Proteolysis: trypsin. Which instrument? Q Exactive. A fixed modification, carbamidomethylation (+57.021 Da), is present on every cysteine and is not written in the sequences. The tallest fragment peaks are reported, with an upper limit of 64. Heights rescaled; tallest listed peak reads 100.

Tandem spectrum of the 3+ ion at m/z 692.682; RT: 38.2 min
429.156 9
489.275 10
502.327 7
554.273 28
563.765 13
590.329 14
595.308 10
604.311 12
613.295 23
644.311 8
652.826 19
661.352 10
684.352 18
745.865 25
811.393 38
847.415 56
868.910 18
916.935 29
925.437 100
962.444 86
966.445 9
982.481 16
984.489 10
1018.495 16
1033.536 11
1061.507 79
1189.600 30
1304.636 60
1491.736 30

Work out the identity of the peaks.
684.35 y5
847.42 y6
962.44 y7
1061.51 y8
1189.60 y9
595.31 y9^2
1304.64 y10
652.83 y10^2
811.39 y13^2
925.44 y15^2
644.31 y10-17^2

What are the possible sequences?
LLNNMSVDKVDYTNFFR - 99%

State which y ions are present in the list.
y5, y6, y7, y8, y9, y10, y13 and y15.